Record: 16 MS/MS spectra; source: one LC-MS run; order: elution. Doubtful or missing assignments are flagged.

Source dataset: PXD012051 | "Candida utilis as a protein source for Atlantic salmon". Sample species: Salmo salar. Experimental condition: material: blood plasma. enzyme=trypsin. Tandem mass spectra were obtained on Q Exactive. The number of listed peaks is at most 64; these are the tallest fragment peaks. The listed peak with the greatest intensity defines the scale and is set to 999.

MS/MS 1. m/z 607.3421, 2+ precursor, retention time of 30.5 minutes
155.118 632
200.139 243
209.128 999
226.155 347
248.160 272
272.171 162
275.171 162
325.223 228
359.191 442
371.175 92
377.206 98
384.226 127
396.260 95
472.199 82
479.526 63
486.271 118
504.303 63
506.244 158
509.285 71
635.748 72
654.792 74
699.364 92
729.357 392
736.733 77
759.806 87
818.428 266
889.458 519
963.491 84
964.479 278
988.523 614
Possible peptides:
1. (+26)-AKVAVNVEETK (80%)
Fragment ions:
mz,ion
248.160,y(2)
377.206,y(3)
506.244,y(4)
818.428,y(7)
889.458,y(8)
988.523,y(9)
226.155,b(2)
325.223,b(3)
396.260,b(4)
359.191,y(3)-H2O
209.128,b(2)-NH3
384.226,int(VAVN)

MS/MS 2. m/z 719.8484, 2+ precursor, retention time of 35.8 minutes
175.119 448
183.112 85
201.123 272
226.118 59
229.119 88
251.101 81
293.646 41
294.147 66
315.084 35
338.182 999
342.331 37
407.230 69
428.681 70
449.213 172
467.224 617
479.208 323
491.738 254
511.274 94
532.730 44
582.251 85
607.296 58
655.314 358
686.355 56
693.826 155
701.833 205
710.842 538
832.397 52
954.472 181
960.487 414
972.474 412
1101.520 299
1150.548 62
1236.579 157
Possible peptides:
1. EVLDKHIDEYR plus a sodium ion in place of a proton (+21.982 Da), site not determined (90%)
Protein's organism: Salmo salar
Fragment ions:
mz,ion
175.119,y(1)
338.182,y(2)
467.224,y(3)
582.251,y(4)
832.397,y(6)
960.487,y(7)
229.119,b(2)
479.208,b(4)
972.474,b(8)
1101.520,b(9)
449.213,y(3)-H2O
954.472,b(8)-H2O
201.123,a(2)
710.842,prec-H2O^2
251.101,int(LD(na))

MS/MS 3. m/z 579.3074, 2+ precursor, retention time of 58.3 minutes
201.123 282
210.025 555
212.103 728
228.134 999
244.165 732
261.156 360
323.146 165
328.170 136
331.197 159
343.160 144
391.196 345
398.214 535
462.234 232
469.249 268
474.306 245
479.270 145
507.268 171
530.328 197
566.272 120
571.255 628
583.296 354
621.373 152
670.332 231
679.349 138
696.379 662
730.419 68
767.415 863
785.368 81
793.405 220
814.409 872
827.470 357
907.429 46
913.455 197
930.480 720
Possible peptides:
1. (carb)-AIYALNAHNK (85%)
Explained intensity: 49%; Protein's organism: Salmo salar; Order not shown by the fragments: A1-I2, N9-K10
Fragment ions:
mz,ion
261.156,y(2)
398.214,y(3)
469.249,y(4)
583.296,y(5)
696.379,y(6)
767.415,y(7)
930.480,y(8)
228.134,b(2)
391.196,b(3)
462.234,b(4)
566.272,y(5)-NH3
679.349,y(6)-NH3
913.455,y(8)-NH3
323.146,int(NAH)

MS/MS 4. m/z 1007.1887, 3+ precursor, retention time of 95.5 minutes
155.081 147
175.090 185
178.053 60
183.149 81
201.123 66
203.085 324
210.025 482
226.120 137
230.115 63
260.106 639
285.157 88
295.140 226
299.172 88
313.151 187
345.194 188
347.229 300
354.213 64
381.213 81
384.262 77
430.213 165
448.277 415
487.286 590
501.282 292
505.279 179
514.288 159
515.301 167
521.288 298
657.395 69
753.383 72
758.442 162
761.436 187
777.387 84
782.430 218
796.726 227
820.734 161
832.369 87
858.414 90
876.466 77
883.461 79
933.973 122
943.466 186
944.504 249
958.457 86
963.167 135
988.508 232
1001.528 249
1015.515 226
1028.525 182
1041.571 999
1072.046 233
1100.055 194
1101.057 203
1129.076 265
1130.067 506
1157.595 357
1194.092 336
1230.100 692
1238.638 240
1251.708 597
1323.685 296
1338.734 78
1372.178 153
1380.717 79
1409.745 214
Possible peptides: no reliable match

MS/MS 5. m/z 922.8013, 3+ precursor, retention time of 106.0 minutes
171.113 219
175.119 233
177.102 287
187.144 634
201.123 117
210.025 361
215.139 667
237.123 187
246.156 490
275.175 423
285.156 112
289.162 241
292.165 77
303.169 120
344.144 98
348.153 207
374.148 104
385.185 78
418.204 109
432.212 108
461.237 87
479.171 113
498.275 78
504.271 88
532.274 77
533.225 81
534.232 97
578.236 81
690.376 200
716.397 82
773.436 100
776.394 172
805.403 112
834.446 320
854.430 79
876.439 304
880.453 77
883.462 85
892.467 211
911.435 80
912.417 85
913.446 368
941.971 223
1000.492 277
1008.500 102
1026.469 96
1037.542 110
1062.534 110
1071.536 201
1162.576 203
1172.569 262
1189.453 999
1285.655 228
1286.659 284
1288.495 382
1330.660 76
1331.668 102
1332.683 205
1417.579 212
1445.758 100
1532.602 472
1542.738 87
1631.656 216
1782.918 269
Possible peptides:
1. GFC(cam)GGVIYKPTWILTASHC(cam)LENIK at M+2 (90%)
Explained intensity: 24%; Protein's organism: Salmo salar; Order not shown by the fragments: G1-G5, Y8-K9, P10-I13, C19-K24
Fragment ions:
mz,ion
776.394,y(6)
913.446,y(7)
1000.492,y(8)
1071.536,y(9)
1172.569,y(10)
1285.655,y(11)
1782.918,y(15)
1037.542,y(17)^2
479.171,b(5)
578.236,b(6)
883.462,y(15)-NH3^2
1162.576,b(11)-H2O
177.102,a(2)
374.148,int(C(cam)GGV)
385.185,int(PTW)
1286.659,y(11) isotope

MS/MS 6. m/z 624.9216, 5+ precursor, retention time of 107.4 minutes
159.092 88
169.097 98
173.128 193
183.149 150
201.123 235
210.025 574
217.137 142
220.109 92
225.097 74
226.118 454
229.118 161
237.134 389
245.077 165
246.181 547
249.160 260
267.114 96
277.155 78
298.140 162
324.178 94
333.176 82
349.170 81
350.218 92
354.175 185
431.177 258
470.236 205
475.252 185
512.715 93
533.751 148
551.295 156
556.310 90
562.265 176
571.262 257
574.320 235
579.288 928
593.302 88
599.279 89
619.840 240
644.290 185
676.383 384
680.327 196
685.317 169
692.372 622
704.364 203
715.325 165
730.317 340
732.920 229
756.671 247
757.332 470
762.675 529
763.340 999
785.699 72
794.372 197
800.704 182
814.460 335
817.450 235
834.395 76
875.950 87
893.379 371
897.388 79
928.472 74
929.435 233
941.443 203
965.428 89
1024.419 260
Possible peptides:
1. VHLDNLPQQVSHFMADIDLENKVNDVK at M+2 (70%)
2. VHLDNLPQQVSHFMADIDLEN(deam)KVNDVK at M+1 (15%)
Protein's organism: Salmo salar
Fragment ions for the first candidate:
mz,ion
246.181,y(2)
475.252,y(4)
574.320,y(5)
237.134,b(2)
350.218,b(3)
579.288,b(5)
692.372,b(6)
556.310,y(5)-H2O
928.472,y(8)-NH3
562.265,b(5)-NH3
551.295,a(5)
354.175,int(PQQ)

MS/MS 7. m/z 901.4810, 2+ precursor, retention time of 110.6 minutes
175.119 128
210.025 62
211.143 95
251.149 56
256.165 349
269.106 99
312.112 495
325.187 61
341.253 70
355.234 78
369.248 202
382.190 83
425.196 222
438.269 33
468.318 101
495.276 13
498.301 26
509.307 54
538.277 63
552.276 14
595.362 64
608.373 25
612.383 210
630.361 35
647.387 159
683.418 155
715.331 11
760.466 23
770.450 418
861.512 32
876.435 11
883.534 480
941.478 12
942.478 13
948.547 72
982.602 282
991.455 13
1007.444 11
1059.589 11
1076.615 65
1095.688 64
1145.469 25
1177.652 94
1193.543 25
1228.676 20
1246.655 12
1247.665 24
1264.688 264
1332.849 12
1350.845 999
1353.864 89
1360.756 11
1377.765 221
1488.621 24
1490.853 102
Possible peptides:
1. (carb)-MHLLSTQSTIPYVLR (80%)
Fragment ions:
mz,ion
175.119,y(1)
647.387,y(5)
760.466,y(6)
861.512,y(7)
948.547,y(8)
1076.615,y(9)
1177.652,y(10)
1264.688,y(11)
1377.765,y(12)
1490.853,y(13)
312.112,b(2)
425.196,b(3)
538.277,b(4)
630.361,y(5)-NH3
1059.589,y(9)-NH3
1247.665,y(11)-NH3
1360.756,y(12)-NH3

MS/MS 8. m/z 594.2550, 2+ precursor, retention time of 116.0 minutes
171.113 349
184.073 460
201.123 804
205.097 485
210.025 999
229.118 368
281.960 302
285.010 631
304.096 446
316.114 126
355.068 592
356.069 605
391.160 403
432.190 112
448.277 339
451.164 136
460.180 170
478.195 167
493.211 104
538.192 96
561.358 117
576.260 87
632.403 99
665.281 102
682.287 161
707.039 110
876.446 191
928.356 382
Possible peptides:
1. FGADSFGMDLGA (85%)
Explained intensity: 20%; Protein's organism: Salmo salar; Order not shown by the fragments: F1-G2, A3-D4, F6-G7, M8-D9, L10-A12
Fragment ions:
mz,ion
205.097,b(2)
391.160,b(4)
478.195,b(5)
682.287,b(7)
928.356,b(9)
460.180,b(5)-H2O

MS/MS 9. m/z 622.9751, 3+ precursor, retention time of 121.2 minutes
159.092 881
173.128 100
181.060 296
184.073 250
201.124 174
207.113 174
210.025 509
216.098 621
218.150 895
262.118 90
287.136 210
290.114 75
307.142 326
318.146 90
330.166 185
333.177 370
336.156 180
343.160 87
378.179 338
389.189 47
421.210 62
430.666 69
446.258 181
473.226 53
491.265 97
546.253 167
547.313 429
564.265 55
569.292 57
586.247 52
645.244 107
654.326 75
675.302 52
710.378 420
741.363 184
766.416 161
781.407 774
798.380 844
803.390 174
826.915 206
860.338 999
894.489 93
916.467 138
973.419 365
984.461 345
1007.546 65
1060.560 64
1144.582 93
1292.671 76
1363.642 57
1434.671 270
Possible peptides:
1. SQATSTFDLLAYTLDAK with a sodium ion in place of a proton (+21.982 Da); the site is not settled (90%)
Protein's organism: Salmo salar
Fragment ions:
mz,ion
218.150,y(2)
333.177,y(3)
446.258,y(4)
547.313,y(5)
710.378,y(6)
781.407,y(7)
894.489,y(8)
1144.582,y(10)
216.098,b(2)
287.136,b(3)
860.338,b(8)
973.419,b(9)
201.124,y(2)-NH3
318.146,int(STF-H2O)
330.166,int(TLD)
336.156,int(STF)

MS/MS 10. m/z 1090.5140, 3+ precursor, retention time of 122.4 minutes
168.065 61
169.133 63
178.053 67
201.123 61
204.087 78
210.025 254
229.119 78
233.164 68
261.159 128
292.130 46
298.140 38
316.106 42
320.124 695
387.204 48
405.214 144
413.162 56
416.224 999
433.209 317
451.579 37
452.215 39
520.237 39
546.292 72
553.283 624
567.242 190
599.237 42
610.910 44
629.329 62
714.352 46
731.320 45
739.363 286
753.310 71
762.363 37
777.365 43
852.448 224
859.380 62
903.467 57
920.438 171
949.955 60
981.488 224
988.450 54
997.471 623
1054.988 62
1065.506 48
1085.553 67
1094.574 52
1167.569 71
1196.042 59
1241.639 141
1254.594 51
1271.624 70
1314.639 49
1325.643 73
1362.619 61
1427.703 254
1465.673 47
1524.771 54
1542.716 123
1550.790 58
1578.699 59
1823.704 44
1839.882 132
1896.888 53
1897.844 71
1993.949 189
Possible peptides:
1. GDFLISEVNADN(deam)PGPAEDGEFIELWHPSGR (80%)
2. GDFLISEVNADNPGPAEDGEFIELWHPSGR at M+1 (5%)
Protein's organism: Salmo salar
Fragment ions for the first candidate:
mz,ion
416.224,y(4)
553.283,y(5)
739.363,y(6)
852.448,y(7)
981.488,y(8)
1094.574,y(9)
1241.639,y(10)
1427.703,y(12)
714.352,y(12)^2
1542.716,y(13)
1839.882,y(16)
920.438,y(16)^2
1896.888,y(17)
1993.949,y(18)
997.471,y(18)^2
1054.988,y(19)^2
1362.619,y(25)^2
320.124,b(3)
433.209,b(4)
546.292,b(5)
762.363,b(7)
1196.042,y(22)-H2O^2
292.130,a(3)
405.214,a(4)
201.123,int(IS)
229.119,int(EV)
233.164,int(FL-CO)
261.159,int(FL)
298.140,int(PAE)
452.215,int(PGPAE)
567.242,int(PGPAED)

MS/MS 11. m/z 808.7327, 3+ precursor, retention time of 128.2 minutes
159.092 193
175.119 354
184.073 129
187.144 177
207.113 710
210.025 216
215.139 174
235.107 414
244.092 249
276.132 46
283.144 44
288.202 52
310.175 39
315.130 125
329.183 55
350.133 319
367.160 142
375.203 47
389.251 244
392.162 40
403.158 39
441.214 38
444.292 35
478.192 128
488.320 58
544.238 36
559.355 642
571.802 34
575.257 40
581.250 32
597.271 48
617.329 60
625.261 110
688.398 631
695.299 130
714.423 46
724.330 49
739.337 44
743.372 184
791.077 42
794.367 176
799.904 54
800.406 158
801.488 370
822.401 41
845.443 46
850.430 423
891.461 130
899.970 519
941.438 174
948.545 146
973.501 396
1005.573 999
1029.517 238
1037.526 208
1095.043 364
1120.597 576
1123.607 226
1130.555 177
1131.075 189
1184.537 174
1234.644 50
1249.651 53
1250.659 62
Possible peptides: no confident match

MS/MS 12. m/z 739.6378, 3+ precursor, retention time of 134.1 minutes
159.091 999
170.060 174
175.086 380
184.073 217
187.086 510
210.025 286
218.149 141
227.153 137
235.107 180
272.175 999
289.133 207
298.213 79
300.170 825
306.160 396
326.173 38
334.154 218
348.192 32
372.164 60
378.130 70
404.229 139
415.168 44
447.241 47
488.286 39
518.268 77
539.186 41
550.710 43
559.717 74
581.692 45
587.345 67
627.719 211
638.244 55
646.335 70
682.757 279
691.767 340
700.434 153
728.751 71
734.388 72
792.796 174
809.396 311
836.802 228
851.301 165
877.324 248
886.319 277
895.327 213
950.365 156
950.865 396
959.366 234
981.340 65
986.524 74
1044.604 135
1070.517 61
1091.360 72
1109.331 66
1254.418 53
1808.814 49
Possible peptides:
1. LWFWSDGSEFDYQNWAK with a calcium ion in place of two protons (+37.947 Da) (unlocalised) (90%)
Fragment ions:
mz,ion
218.149,y(2)
404.229,y(3)
518.268,y(4)
646.335,y(5)
809.396,y(6)
691.767,y(11)^2
792.796,y(13)^2
959.366,y(15)^2
300.170,b(2)
447.241,b(3)
682.757,y(11)-H2O^2
877.324,y(14)-NH3^2
950.365,y(15)-H2O^2
950.865,y(15)-NH3^2
272.175,a(2)
306.160,int(WF-CO)
334.154,int(WF)
372.164,int(NWA)
159.091,imm(W)

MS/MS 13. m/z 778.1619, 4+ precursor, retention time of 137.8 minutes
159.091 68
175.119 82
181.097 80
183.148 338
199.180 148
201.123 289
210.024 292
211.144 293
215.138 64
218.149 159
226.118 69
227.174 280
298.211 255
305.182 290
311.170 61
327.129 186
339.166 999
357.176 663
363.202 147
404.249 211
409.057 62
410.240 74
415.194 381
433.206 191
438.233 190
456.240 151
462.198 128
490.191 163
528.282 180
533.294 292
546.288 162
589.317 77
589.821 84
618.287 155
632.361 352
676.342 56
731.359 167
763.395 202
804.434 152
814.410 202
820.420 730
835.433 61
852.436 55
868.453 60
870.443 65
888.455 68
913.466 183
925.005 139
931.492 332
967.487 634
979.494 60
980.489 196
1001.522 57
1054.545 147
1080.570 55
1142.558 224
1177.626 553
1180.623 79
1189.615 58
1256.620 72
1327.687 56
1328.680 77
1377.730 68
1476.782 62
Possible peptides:
1. EVQVPTFSIPNDYKLTVPLFGMVEVSAK at M+1 (80%)
2. EVQVPTFSIPN(deam)DYKLTVPLFGMVEVSAK (15%)
Protein's organism: Salmo salar
Fragment ions for the first candidate:
mz,ion
218.149,y(2)
305.182,y(3)
404.249,y(4)
533.294,y(5)
632.361,y(6)
763.395,y(7)
820.420,y(8)
967.487,y(9)
1080.570,y(10)
1177.626,y(11)
589.317,y(11)^2
1377.730,y(13)
1054.545,y(19)^2
357.176,b(3)
456.240,b(4)
888.455,b(8)
1001.522,b(9)
339.166,b(3)-H2O
438.233,b(4)-H2O
870.443,b(8)-H2O
201.123,a(2)
183.148,int(IP-CO)
211.144,int(IP)
215.138,int(LT)
327.129,int(PND)
433.206,int(PTFS)
490.191,int(PNDY)
546.288,int(PTFSI)
618.287,int(PNDYK)
589.821,y(11)^2 isotope

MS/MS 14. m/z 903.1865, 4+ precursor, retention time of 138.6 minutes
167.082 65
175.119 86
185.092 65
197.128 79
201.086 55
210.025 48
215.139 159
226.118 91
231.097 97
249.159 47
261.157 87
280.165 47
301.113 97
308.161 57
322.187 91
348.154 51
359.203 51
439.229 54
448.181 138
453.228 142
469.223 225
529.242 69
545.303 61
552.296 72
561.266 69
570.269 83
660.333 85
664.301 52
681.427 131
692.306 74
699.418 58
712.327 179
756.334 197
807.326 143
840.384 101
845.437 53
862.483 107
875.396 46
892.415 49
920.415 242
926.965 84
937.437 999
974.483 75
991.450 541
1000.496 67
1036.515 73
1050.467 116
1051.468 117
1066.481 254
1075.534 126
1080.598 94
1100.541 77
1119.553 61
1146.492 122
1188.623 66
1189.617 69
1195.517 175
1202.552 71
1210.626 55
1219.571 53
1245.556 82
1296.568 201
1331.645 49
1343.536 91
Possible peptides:
1. YIDHYDIAPNKVFLYFAEITEEPQC(cam)VMFR at M+1 (99%)
Explained intensity: 62%; Protein's organism: Salmo salar; Order not shown by the fragments: Y1-H4, P9-N10, K11-L14, A17-E18
Fragment ions:
mz,ion
175.119,y(1)
322.187,y(2)
453.228,y(3)
552.296,y(4)
712.327,y(5)
840.384,y(6)
937.437,y(7)
469.223,y(7)^2
1066.481,y(8)
1195.517,y(9)
1296.568,y(10)
529.242,b(4)
692.306,b(5)
807.326,b(6)
920.415,b(7)
991.450,b(8)
1202.552,b(10)
845.437,b(14)^2
926.965,b(15)^2
1000.496,b(16)^2
1100.541,b(18)^2
348.154,y(5)-NH3^2
249.159,a(2)
892.415,a(7)
197.128,int(IT-H2O)
201.086,int(AE)
215.139,int(IT)
226.118,int(PQ)
231.097,int(TE)
699.418,int(PNKVFL)

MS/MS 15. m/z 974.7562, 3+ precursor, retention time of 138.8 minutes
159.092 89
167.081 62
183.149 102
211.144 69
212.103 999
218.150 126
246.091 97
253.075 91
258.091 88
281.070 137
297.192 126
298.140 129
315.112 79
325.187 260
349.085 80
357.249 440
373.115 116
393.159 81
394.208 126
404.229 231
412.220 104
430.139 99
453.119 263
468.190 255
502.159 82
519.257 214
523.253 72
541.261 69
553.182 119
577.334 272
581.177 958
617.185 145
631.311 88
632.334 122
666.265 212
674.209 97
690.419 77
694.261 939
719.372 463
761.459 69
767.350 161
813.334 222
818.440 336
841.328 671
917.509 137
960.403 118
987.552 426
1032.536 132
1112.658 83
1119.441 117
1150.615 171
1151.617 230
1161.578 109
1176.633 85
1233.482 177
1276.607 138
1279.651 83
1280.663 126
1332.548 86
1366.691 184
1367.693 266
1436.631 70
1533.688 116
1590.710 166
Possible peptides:
1. C(pyrocam)HGDQLFFMNVGPC(cam)DEDVVSLDWAK (75%)
Fragment ions:
mz,ion
218.150,y(2)
404.229,y(3)
519.257,y(4)
632.334,y(5)
719.372,y(6)
818.440,y(7)
917.509,y(8)
1032.536,y(9)
1161.578,y(10)
1276.607,y(11)
1436.631,y(12)
1533.688,y(13)
767.350,y(13)^2
1590.710,y(14)
281.070,b(2)
453.119,b(4)
581.177,b(5)
694.261,b(6)
841.328,b(7)
1119.441,b(9)
1233.482,b(10)
1332.548,b(11)
253.075,a(2)
553.182,a(5)
666.265,a(6)
813.334,a(7)
246.091,int(MN)
258.091,int(PC(cam))
315.112,int(GPC(cam))
373.115,int(PC(cam)D)
393.159,int(FMN)
430.139,int(GPC(cam)D)
502.159,int(PC(cam)DE)
617.185,int(PC(cam)DED)
159.092,imm(W)

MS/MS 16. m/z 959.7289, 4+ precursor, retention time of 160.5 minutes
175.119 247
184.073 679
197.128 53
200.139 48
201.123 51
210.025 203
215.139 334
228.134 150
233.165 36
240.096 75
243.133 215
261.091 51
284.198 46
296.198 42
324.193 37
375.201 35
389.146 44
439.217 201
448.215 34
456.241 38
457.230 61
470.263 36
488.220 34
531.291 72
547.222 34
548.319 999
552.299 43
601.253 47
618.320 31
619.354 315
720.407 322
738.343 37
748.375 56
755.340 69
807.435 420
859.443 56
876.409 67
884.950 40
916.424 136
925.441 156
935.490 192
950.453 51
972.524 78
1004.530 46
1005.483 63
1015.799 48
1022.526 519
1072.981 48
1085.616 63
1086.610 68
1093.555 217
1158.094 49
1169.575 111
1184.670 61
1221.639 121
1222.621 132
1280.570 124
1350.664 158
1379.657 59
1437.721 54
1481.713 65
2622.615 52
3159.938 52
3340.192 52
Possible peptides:
1. ELVDIFQSHFYGGLNEFINLM(ox)EQASQSTAPYIR at M+2 (55%)
2. ELVDIFQSHFYGGLNEFIN(deam)LM(ox)EQASQSTAPYIR at M+1 (30%)
Protein's organism: Salmo salar
Fragment ions for the first candidate:
mz,ion
175.119,y(1)
548.319,y(4)
619.354,y(5)
720.407,y(6)
807.435,y(7)
935.490,y(8)
1022.526,y(9)
1093.555,y(10)
1350.664,y(12)
243.133,b(2)
457.230,b(4)
1379.657,b(11)
925.441,b(16)^2
531.291,y(4)-NH3
324.193,b(3)-H2O
439.217,b(4)-H2O
552.299,b(5)-H2O
738.343,b(13)-H2O^2
916.424,b(16)-H2O^2
215.139,a(2)
200.139,int(LN-CO)
228.134,int(LN)
375.201,int(FIN)